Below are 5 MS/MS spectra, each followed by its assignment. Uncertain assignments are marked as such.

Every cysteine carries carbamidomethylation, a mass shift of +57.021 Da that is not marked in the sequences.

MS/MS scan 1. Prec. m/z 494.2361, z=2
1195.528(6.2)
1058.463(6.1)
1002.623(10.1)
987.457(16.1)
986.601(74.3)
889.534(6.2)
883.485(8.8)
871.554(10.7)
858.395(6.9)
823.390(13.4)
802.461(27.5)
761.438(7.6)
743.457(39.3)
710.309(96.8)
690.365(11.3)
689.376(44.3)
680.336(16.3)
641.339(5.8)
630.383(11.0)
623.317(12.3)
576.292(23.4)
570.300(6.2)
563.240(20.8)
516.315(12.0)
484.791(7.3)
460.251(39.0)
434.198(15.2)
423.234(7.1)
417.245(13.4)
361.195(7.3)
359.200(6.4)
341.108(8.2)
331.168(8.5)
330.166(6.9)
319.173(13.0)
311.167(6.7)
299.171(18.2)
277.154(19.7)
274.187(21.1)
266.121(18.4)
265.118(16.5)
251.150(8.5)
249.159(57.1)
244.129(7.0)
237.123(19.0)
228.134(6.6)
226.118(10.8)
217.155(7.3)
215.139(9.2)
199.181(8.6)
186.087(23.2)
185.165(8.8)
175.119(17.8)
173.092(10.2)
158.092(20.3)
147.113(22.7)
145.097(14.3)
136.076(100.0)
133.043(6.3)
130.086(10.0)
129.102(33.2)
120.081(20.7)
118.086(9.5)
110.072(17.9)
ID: no reliable match

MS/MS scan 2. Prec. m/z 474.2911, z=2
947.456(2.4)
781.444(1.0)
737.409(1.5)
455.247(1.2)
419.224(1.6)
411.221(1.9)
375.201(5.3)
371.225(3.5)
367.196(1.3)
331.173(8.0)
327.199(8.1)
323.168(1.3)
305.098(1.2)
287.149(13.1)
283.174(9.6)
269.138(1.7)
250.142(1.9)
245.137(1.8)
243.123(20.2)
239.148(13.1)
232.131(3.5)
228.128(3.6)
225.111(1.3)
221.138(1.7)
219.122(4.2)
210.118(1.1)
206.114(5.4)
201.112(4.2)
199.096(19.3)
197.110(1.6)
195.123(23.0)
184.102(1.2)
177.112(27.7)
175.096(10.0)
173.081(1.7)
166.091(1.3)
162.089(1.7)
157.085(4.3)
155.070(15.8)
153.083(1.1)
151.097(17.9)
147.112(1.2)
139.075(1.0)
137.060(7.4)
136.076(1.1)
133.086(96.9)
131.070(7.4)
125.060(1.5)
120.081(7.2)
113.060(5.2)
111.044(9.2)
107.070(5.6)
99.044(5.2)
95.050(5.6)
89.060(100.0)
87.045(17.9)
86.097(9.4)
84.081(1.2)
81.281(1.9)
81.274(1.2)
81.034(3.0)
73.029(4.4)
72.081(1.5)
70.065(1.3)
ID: no confident match

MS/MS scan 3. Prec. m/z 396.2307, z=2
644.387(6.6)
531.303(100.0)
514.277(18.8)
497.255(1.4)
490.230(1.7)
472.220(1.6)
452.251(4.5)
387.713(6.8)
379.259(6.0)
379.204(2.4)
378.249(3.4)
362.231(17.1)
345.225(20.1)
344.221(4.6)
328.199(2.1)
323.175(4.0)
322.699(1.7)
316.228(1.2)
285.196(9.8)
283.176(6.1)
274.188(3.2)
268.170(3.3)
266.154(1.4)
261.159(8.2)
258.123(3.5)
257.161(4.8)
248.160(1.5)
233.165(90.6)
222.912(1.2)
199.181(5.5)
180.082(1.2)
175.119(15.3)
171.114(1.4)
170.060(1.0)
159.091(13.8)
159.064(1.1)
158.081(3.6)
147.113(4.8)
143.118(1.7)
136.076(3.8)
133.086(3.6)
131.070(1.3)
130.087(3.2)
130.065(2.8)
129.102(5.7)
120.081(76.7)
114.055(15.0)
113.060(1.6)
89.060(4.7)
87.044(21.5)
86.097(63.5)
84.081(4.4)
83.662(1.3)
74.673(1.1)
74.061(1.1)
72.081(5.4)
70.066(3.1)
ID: unidentified

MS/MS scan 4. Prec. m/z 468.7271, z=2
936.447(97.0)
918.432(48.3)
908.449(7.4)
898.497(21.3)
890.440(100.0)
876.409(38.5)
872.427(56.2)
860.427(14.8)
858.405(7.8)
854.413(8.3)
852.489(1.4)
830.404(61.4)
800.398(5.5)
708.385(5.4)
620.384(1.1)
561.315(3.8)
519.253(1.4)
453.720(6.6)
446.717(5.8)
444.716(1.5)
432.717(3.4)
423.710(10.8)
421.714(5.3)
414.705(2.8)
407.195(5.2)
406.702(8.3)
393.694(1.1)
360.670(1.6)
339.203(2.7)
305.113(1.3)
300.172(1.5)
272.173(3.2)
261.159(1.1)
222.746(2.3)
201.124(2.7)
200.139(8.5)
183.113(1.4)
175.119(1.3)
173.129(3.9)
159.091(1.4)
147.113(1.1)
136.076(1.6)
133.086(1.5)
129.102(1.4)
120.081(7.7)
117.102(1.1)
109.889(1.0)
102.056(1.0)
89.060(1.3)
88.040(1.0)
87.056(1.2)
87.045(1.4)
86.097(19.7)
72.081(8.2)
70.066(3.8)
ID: not identified

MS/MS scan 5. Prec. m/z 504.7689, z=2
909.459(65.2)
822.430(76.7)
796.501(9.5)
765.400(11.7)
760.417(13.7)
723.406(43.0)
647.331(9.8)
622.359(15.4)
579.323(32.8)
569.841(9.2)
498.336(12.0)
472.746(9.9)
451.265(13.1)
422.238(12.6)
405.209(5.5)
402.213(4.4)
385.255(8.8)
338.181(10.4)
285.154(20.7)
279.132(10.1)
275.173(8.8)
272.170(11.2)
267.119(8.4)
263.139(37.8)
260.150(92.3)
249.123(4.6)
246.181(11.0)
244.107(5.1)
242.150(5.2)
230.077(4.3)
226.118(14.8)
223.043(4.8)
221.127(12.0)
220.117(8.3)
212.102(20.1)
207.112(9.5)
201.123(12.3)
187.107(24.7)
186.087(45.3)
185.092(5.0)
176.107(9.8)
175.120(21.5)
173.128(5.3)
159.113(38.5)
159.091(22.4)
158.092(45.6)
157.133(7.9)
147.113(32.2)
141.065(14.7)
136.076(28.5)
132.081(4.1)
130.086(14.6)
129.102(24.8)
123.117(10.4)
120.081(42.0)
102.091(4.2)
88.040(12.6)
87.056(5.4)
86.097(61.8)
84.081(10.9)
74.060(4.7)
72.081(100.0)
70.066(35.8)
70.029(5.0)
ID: VSGWQLYR
Chance of being right: 0.98
Lower-ranked matches: none in contention
Modified residues: none; Error: +4.3 ppm; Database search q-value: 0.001; Residues the ladder does not order: none
Matched peaks:
909.459(65.2) <y7>
822.430(76.7) <y6>
796.501(9.5) <?>
765.400(11.7) <y5>
760.417(13.7) <?>
723.406(43.0) <?>
647.331(9.8) <?>
622.359(15.4) <?>
579.323(32.8) <y4>
569.841(9.2) <?>
498.336(12.0) <?>
472.746(9.9) <?>
451.265(13.1) <y3>
422.238(12.6) <?>
405.209(5.5) <QLY internal>
402.213(4.4) <?>
385.255(8.8) <?>
338.181(10.4) <y2>
285.154(20.7) <?>
279.132(10.1) <?>
275.173(8.8) <?>
272.170(11.2) <?>
267.119(8.4) <?>
263.139(37.8) <?>
260.150(92.3) <?>
249.123(4.6) <?>
246.181(11.0) <?>
244.107(5.1) <GW internal>
242.150(5.2) <QL internal>
230.077(4.3) <?>
226.118(14.8) <b3-H2O>
223.043(4.8) <?>
221.127(12.0) <?>
220.117(8.3) <?>
212.102(20.1) <?>
207.112(9.5) <?>
201.123(12.3) <?>
187.107(24.7) <b2>
186.087(45.3) <?>
185.092(5.0) <?>
176.107(9.8) <?>
175.120(21.5) <y1>
173.128(5.3) <?>
159.113(38.5) <a2>
159.091(22.4) <immonium W>
158.092(45.6) <y1-NH3>
157.133(7.9) <?>
147.113(32.2) <?>
141.065(14.7) <?>
136.076(28.5) <immonium Y>
132.081(4.1) <?>
130.086(14.6) <?>
129.102(24.8) <?>
123.117(10.4) <?>
120.081(42.0) <?>
102.091(4.2) <?>
88.040(12.6) <?>
87.056(5.4) <?>
86.097(61.8) <immonium L/I>
84.081(10.9) <?>
74.060(4.7) <?>
72.081(100.0) <immonium V>
70.066(35.8) <?>
70.029(5.0) <?>

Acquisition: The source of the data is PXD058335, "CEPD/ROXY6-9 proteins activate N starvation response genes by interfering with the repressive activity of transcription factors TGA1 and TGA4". The sample comes from Arabidopsis thaliana. The digesting enzyme was trypsin. Instrument: Q Exactive HF. Note that fragments of known charge are reported as if singly charged.